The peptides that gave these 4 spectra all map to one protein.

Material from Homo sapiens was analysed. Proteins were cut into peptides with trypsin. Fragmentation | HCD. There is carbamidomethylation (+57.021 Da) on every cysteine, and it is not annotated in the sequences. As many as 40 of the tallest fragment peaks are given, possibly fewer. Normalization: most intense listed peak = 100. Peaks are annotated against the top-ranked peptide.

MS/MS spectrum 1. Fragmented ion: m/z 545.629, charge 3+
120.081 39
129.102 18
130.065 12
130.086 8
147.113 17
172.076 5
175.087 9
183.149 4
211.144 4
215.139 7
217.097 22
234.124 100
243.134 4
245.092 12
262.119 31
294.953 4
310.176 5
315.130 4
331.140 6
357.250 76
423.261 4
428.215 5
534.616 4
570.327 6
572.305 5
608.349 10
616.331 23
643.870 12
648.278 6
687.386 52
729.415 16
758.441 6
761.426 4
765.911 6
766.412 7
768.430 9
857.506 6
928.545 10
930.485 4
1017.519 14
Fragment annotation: 147.113 is y1 +K, 357.250 is y3 +PL, 616.331 is y6 +GSD, 729.415 is y7 +I, 857.506 is y8 +K, 928.545 is y9 +A, 608.349 is y12++ +SSI, 643.870 is y13++ +A, 687.386 is y14++ +S, 262.119 is b2 +NF, 129.102 is y1-H2O, 130.086 is y1-NH3, 245.092 is b2-NH3, 331.140 is b3-H2O, 234.124 is a2, 183.149 is internal PL-CO, 211.144 is internal PL, 120.081 is imm F
ID: NFSASSIAKIGSDPLK, very strong

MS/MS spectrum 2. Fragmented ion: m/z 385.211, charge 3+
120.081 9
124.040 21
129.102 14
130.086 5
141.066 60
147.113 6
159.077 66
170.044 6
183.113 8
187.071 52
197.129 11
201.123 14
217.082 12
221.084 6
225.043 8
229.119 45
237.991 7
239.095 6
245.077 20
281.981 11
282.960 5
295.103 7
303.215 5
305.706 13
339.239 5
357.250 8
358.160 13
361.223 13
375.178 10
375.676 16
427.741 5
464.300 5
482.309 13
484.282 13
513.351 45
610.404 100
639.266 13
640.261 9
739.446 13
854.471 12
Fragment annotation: 147.113 is y1 +K, 303.215 is y2 +R, 513.351 is y4 +PL, 610.404 is y5 +P, 305.706 is y5++, 739.446 is y6 +E, 854.471 is y7 +D, 427.741 is y7++, 484.282 is y8++ +I, 187.071 is b2 +GE, 129.102 is y1-H2O, 130.086 is y1-NH3, 361.223 is y6-H2O++, 159.077 is a2, 201.123 is internal ID-CO, 217.082 is internal DE-CO, 229.119 is internal ID, 245.077 is internal DE, 358.160 is internal EID, 464.300 is internal PPLR
ID: GEIDEPPLRK, very strong

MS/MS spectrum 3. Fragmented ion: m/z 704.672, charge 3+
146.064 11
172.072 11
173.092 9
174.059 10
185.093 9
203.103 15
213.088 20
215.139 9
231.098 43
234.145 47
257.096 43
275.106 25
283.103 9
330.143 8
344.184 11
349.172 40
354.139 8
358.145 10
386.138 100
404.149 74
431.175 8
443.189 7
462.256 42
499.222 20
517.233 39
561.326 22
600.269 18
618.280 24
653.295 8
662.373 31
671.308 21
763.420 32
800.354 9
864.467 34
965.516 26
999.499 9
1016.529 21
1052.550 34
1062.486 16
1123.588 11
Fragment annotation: 234.145 is y2 +SK, 349.172 is y3 +D, 462.256 is y4 +I, 561.326 is y5 +V, 662.373 is y6 +T, 763.420 is y7 +T, 864.467 is y8 +T, 965.516 is y9 +T, 1052.550 is y10 +S, 1123.588 is y11 +A, 174.059 is b1 +[Acetyl]-M, 275.106 is b2 +T, 404.149 is b3 +E, 517.233 is b4 +I, 618.280 is b5 +T, 257.096 is b2-H2O, 386.138 is b3-H2O, 499.222 is b4-H2O, 600.269 is b5-H2O, 671.308 is b6-H2O, 800.354 is b7-H2O, 146.064 is a1, 172.072 is internal GN, 173.092 is internal TA, 185.093 is internal TT-H2O, 203.103 is internal TT, 213.088 is internal TE-H2O, 215.139 is internal IT, 231.098 is internal TE, 330.143 is internal GNAS, 344.184 is internal TEI
ID: [Acetyl]-MTEITAEGNASTTTTVIDSK, very strong

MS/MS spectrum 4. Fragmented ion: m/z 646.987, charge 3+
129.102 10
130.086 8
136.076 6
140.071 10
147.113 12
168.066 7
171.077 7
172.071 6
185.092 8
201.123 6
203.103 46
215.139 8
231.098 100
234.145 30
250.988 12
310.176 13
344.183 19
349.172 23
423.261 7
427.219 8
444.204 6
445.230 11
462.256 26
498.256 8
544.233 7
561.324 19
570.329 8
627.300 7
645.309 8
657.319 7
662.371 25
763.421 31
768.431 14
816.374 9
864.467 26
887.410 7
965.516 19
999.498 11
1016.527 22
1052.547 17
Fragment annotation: 147.113 is y1 +K, 234.145 is y2 +S, 349.172 is y3 +D, 462.256 is y4 +I, 561.324 is y5 +V, 662.371 is y6 +T, 763.421 is y7 +T, 864.467 is y8 +T, 965.516 is y9 +T, 1052.547 is y10 +S, 231.098 is b2 +TE, 344.183 is b3 +I, 445.230 is b4 +T, 645.309 is b6 +AE, 816.374 is b8 +GN, 887.410 is b9 +A, 129.102 is y1-H2O, 130.086 is y1-NH3, 427.219 is b4-H2O, 498.256 is b5-H2O, 627.300 is b6-H2O, 203.103 is a2, 172.071 is internal GN, 201.123 is internal TV, 215.139 is internal IT
ID: TEITAEGNASTTTTVIDSK, very strong

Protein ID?
Triadin (TRDN, Q13061).

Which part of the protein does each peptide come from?
MTEITAEGNASTTTTVIDSK (1-20), TEITAEGNASTTTTVIDSK (2-20), NFSASSIAKIGSDPLK (75-90), GEIDEPPLRK (131-140).

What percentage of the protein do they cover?
46 of 729 residues; coverage 6%.